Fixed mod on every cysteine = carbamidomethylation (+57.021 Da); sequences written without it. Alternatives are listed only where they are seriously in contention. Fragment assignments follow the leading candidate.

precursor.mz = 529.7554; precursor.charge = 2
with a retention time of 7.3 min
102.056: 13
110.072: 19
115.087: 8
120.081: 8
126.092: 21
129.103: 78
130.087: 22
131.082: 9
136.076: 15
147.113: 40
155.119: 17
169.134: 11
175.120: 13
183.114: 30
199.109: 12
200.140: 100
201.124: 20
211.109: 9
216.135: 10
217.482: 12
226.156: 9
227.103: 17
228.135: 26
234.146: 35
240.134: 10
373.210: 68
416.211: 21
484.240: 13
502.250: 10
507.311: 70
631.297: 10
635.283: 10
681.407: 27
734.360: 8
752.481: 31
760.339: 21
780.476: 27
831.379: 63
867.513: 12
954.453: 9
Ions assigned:
m/z 147.11: y1
m/z 373.21: y3
m/z 502.25: y4
m/z 631.30: y5
m/z 760.34: y6
m/z 831.38: y7
m/z 228.14: b2
m/z 129.10: y1-H2O
m/z 130.09: y1-NH3
m/z 484.24: y4-H2O
m/z 211.11: b2-NH3
m/z 200.14: a2
m/z 102.06: E immonium
Top hit: NLAEEEPEK (99%)
Modifications: none
Molecular formula: C44H71N11O19
Explained intensity: 49%
Bond coverage: 6 of 8
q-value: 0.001
Neutral mass: 1057.496 Da
Stretches of unproven order: N1-L2, P7-E8

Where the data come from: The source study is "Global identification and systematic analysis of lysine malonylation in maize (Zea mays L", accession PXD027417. Species: Zea mays. Conditions of this sample: strain: Qingnong-11; material: young leaves; time: four-leaf stage; setting: greenhouse, 25 °C; extract: anti-malonyllysine antibody enrichment of tryptic peptides. Digestion was done with trypsin. How were the spectra acquired? On Q Exactive Plus, using HCD.